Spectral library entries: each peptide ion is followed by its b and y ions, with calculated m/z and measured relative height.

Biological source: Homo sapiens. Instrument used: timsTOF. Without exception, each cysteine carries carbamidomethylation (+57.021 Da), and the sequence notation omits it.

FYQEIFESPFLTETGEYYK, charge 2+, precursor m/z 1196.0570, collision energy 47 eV
1563.721 = 34 <y13>
1434.679 = 73 <y12>
1401.672 = 31 <b11>
1347.647 = 23 <y11>
1288.589 = 45 <b10>
1141.520 = 17 <b9>
1103.526 = 33 <y9>
1044.467 = 69 <b8>
990.441 = 31 <y8>
957.435 = 35 <b7>
889.394 = 22 <y7>
828.393 = 73 <b6>
760.351 = 29 <y6>
681.324 = 89 <b5>
659.304 = 38 <y5>
602.282 = 30 <y4>
568.240 = 100 <b4>
473.239 = 49 <y3>
439.198 = 84 <b3>

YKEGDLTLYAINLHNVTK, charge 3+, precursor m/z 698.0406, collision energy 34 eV
1386.774 = 13 <y12>
1381.700 = 22 <b12>
1285.726 = 25 <y11>
1267.657 = 20 <b11>
1172.642 = 10 <y10>
1154.573 = 31 <b10>
1083.536 = 19 <b9>
1009.579 = 33 <y9>
973.505 = 18 <b17 2+>
965.026 = 42 <y17 2+>
938.542 = 27 <y8>
922.981 = 100 <b16 2+>
920.472 = 39 <b8>
900.978 = 17 <y16 2+>
873.446 = 49 <b15 2+>
836.457 = 46 <y15 2+>
825.458 = 61 <y7>
816.425 = 10 <b14 2+>
807.946 = 46 <y14 2+>
807.388 = 54 <b7>
750.433 = 44 <y13 2+>
711.415 = 30 <y6>
706.341 = 59 <b6>
693.891 = 49 <y12 2+>
691.354 = 40 <b12 2+>
643.367 = 61 <y11 2+>
634.332 = 49 <b11 2+>
598.331 = 59 <y5>
593.257 = 38 <b5>
586.825 = 41 <y10 2+>
542.271 = 49 <b9 2+>
505.293 = 38 <y9 2+>
478.230 = 13 <b4>
469.775 = 42 <y8 2+>
461.272 = 21 <y4>
421.208 = 50 <b3>
413.233 = 65 <y7 2+>
404.198 = 17 <b7 2+>
347.229 = 17 <y3>
299.669 = 58 <y5 2+>
292.166 = 55 <b2>
248.160 = 44 <y2>

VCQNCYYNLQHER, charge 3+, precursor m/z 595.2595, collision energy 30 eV
1396.606 = 15 <y10>
1122.533 = 17 <y8>
959.469 = 14 <y7>
842.851 = 23 <y12 2+>
825.302 = 15 <b6>
796.406 = 13 <y6>
762.836 = 66 <y11 2+>
698.807 = 39 <y10 2+>
682.363 = 18 <y5>
662.238 = 13 <b5>
641.785 = 100 <y9 2+>
569.279 = 17 <y4>
561.770 = 29 <y8 2+>
480.238 = 38 <y7 2+>
441.220 = 55 <y3>
304.162 = 22 <y2>
285.143 = 29 <y4 2+>
260.106 = 49 <b2>

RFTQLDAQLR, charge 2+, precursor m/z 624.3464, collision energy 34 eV
1091.584 = 51 <y9>
1073.574 = 40 <b9>
960.490 = 100 <b8>
944.516 = 40 <y8>
715.410 = 32 <y6>
646.367 = 59 <b5>
602.326 = 85 <y5>
487.299 = 34 <y4>

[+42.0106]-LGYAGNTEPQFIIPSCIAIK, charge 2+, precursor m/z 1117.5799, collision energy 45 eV
1616.872 = 25 <y14>
1515.824 = 31 <y13>
1446.726 = 25 <b13>
1386.781 = 18 <y12>
1333.642 = 26 <b12>
1220.558 = 20 <b11>
1161.670 = 22 <y10>
1014.602 = 41 <y9>
945.431 = 16 <b9>
901.518 = 52 <y8>
848.378 = 100 <b8>
788.433 = 73 <y7>
719.336 = 18 <b7>
691.381 = 23 <y6>
618.288 = 38 <b6>
504.245 = 39 <b5>
447.224 = 26 <b4>
444.318 = 33 <y4>
376.187 = 40 <b3>
331.234 = 39 <y3>

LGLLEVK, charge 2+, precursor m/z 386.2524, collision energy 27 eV
658.413 = 100 <y6>
601.392 = 21 <y5>
488.308 = 63 <y4>
375.224 = 22 <y3>
284.197 = 11 <b3>
246.181 = 19 <y2>

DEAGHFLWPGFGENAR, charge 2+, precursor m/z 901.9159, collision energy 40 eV
1293.637 = 44 <y11>
1257.569 = 21 <b11>
1146.569 = 35 <y10>
1053.479 = 24 <b9>
1033.485 = 42 <y9>
956.426 = 51 <b8>
847.406 = 84 <y8>
770.347 = 33 <b7>
750.353 = 27 <y7>
693.331 = 43 <y6>
657.263 = 79 <b6>
546.263 = 100 <y5>
510.194 = 45 <b5>
489.242 = 52 <y4>
360.199 = 52 <y3>
246.156 = 35 <y2>

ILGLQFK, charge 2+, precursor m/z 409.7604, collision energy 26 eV
705.429 = 44 <y6>
592.345 = 100 <y5>
535.324 = 31 <y4>
422.240 = 36 <y3>
294.181 = 56 <y2>
284.197 = 23 <b3>
227.175 = 25 <b2>